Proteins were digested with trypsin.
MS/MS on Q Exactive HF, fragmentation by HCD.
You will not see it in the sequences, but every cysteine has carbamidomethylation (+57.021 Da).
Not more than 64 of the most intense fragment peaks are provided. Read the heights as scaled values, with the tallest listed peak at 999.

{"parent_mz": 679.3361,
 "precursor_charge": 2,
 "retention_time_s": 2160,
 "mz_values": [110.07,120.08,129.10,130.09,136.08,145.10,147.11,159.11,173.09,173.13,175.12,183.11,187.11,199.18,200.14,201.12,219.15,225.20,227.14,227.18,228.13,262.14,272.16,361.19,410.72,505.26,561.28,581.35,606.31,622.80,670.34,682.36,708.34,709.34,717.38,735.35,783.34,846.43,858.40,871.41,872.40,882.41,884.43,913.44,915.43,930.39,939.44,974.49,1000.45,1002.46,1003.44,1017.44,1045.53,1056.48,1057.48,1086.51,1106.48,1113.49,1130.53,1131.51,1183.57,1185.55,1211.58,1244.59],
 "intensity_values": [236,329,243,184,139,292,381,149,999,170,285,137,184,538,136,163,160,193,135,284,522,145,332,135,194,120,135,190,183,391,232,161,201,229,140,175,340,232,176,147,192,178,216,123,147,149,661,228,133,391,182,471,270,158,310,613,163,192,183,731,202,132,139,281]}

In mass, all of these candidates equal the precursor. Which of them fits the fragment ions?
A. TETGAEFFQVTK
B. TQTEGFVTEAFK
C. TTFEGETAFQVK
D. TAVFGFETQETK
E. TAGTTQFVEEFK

Option D.

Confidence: 99%
Peaks accounted for: {"immonium F": 120.08, "y1-H2O": 129.10, "y1-NH3": 130.09, "a2": 145.10, "y1": 147.11, "b2": 173.09, "b3": 272.16, "y4": 505.26, "y5": 606.31, "prec-H2O²⁺": 670.34, "y6": 735.35, "y7": 882.41, "y8": 939.44, "y9": 1086.51}